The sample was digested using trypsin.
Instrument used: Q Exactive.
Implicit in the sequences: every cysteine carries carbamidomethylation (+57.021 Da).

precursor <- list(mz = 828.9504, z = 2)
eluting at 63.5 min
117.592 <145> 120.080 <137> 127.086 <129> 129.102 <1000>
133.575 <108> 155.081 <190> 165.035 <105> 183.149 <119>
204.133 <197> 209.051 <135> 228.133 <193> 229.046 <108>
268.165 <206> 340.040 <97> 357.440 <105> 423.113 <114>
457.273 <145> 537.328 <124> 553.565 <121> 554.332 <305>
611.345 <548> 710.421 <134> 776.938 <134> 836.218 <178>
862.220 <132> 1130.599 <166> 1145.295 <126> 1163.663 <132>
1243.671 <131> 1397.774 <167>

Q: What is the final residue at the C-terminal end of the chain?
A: K, that is, lysine.

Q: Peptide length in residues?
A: Its length is 16 residues.

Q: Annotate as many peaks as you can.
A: 204.133 is y2 | 457.273 is y5 | 554.332 is y6 | 611.345 is y7 | 710.421 is y8 | 1130.599 is y11 | 1243.671 is y12 | 1397.774 is y14 | 129.102 is y1-H2O | 268.165 is internal GPI | 120.080 is imm F

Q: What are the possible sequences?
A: MKGPILCFVGPPGVGK (0.99)

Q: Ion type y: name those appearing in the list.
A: y2, y5, y6, y7, y8, y11, y12 and y14.

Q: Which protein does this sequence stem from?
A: Lon protease (lon, A0A0K2GGH6), residues 359 to 374.